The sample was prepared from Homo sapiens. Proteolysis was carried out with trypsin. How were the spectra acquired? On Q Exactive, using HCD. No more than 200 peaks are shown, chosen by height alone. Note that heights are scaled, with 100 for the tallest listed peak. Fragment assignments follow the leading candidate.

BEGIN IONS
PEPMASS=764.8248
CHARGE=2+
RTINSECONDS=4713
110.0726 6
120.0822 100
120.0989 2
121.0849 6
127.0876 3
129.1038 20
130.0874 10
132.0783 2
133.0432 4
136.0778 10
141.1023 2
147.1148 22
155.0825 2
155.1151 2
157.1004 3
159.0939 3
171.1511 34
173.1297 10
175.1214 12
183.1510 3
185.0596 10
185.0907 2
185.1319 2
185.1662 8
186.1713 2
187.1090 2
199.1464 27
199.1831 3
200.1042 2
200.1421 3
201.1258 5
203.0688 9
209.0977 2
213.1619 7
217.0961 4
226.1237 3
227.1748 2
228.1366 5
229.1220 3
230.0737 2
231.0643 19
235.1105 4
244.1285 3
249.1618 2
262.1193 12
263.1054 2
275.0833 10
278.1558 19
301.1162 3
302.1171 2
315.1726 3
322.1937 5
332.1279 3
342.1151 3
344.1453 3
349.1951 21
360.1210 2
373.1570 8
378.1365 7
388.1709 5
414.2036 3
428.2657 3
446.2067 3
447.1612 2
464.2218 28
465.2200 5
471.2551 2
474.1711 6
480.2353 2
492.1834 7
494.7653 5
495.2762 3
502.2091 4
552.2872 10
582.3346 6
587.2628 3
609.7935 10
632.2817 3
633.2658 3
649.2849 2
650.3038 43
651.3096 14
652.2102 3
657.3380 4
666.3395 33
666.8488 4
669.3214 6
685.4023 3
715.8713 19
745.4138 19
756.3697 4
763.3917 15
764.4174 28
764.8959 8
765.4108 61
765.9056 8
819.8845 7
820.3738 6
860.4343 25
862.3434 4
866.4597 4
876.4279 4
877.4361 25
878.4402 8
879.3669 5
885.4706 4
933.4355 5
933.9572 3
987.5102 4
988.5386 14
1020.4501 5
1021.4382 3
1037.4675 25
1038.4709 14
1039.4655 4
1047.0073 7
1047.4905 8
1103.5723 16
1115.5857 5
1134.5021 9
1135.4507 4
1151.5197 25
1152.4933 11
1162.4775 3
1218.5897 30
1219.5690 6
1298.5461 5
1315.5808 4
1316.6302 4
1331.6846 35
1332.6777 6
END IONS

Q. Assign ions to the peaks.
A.
y(1) +K 147.1148
y(2) +M 278.1558
y(3) +A 349.1951
y(4) +D 464.2218
y(5) +W 650.3038
y(7) +NI 877.4361
y(8) +C[+57.0215] 1037.4675
y(9) +N 1151.5197
b(2) +DD 231.0643
b(3) +F 378.1365
b(4) +N 492.1834
b(5) +C[+57.0215] 652.2102
y(1)-H2O 129.1038
y(1)-NH3 130.0874
y(4)-H2O 446.2067
y(8)-NH3 1020.4501
b(3)-H2O 360.1210
b(4)-H2O 474.1711
a(2) 203.0688
internal WDA 373.1570
internal C[+57.0215]NI 388.1709
F immonium 120.0822
C(cam) immonium 133.0432
W immonium 159.0939
F immonium M+1 121.0849
y(5) M+1 651.3096
y(7) M+1 878.4402
y(8) M+1 1038.4709
y(8) M+2 1039.4655

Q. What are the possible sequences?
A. DDFNC[+57.0215]NIWDAMK, 0.99